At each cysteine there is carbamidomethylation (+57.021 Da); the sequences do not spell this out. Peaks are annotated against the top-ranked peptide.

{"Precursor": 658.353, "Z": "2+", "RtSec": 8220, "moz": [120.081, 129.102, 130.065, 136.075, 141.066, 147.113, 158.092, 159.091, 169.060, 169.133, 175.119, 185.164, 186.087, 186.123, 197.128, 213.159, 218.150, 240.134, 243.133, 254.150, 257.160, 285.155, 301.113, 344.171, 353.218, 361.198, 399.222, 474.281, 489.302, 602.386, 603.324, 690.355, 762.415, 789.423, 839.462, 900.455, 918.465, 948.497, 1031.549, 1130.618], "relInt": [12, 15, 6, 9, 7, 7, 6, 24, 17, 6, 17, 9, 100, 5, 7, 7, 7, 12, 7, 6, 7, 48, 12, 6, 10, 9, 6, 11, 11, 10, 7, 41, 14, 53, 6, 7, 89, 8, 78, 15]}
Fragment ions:
mz,ion
175.119,y1
361.198,y2
474.281,y3
603.324,y4
690.355,y5
789.423,y6
918.465,y7
1031.549,y8
1130.618,y9
186.087,b2
285.155,b3
344.171,y2-NH3
900.455,y7-H2O
169.060,b2-NH3
158.092,a2
257.160,a3
185.164,VL-CO internal
213.159,VL internal
243.133,LE internal
159.091,immonium W
Plausible peptides:
  ANVLEVSELWR | 0.99
PTMs: none
Chemical formula: C59H94N16O18
Calculated mass: 1314.6932 Da
Matched intensity: 76%
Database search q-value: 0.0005
Precursor neutral mass: 1314.691 Da
Stretches of unproven order: A1-N2

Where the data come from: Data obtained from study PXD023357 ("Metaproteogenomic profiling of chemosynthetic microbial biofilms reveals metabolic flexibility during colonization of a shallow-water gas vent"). Sample details: organism: microbial mat metagenome (Epsilon- and Gammaproteobacteria); material: filamentous microbial biofilm; setting: shallow-water marine gas vent, about 3 m depth; extract: total protein, Laemmli buffer and urea, in-gel trypsin digest; method: label-free nanoLC-MS/MS, C18, Q Exactive HF, data-dependent acquisition. Proteins were subjected to digestion with trypsin.